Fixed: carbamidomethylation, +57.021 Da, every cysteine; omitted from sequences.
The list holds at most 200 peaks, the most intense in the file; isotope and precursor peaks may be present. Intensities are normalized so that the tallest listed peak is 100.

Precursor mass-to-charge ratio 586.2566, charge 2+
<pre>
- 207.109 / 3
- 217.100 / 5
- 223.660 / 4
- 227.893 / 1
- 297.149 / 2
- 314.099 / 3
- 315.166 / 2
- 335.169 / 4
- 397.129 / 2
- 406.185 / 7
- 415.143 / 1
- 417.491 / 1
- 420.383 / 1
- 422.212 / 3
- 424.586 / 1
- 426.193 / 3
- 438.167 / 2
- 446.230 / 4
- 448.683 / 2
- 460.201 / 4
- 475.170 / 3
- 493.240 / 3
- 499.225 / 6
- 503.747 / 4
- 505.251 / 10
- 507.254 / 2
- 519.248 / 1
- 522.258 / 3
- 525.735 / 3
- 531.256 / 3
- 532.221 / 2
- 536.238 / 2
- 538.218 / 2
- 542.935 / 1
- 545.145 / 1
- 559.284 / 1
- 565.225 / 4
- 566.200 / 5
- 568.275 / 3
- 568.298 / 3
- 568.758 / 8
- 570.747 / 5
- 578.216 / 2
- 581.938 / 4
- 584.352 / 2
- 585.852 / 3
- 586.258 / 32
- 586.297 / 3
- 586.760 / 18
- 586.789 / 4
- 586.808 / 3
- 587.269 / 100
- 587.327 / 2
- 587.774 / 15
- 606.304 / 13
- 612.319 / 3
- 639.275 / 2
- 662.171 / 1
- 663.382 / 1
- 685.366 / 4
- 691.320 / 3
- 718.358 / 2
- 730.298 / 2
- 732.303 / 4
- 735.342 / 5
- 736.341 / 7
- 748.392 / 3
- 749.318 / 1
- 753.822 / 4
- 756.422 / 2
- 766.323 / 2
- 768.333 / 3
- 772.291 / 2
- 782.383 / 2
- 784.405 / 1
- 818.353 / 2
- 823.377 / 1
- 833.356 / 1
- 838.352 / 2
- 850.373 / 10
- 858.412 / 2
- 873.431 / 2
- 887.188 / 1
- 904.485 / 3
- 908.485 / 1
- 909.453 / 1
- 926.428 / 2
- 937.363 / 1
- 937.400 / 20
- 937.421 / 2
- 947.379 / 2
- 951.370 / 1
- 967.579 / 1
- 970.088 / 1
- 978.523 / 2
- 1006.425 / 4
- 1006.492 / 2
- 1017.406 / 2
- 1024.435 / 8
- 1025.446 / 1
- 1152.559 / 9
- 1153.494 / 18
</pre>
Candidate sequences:
- FSSDETVACR, probability 99%
Modified residues: only the fixed ones | Calculated mass: 1170.4975 Da | Precursor mass error: +0.9 ppm | Intensity explained: 31% | Precursor neutral mass: 1170.499 Da
Ions assigned: 207.109 -> a2, 217.100 -> b2-H2O, 406.185 -> y3, 460.201 -> y8-H2O++, 505.251 -> y4, 566.200 -> b5, 586.258 -> parent++, 586.760 -> parent++ M+1, 606.304 -> y5, 735.342 -> y6, 766.323 -> b7, 833.356 -> y7-NH3, 850.373 -> y7, 937.400 -> y8, 1006.425 -> y9-H2O, 1024.435 -> y9, 1025.446 -> y9 M+1

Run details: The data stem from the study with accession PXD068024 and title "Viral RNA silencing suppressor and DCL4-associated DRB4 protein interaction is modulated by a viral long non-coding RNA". Organism(s): Nicotiana benthamiana. Sample conditions: material: leaf; treatment: TurboID-EYFP-p14 (bait); extract: streptavidin enrichment of biotinylated proteins; dose: 200 µM biotin; time: 40 h post-infiltration plus 6 h biotin; method: timsTOF Pro 2, DDA. Proteolysis was carried out with trypsin.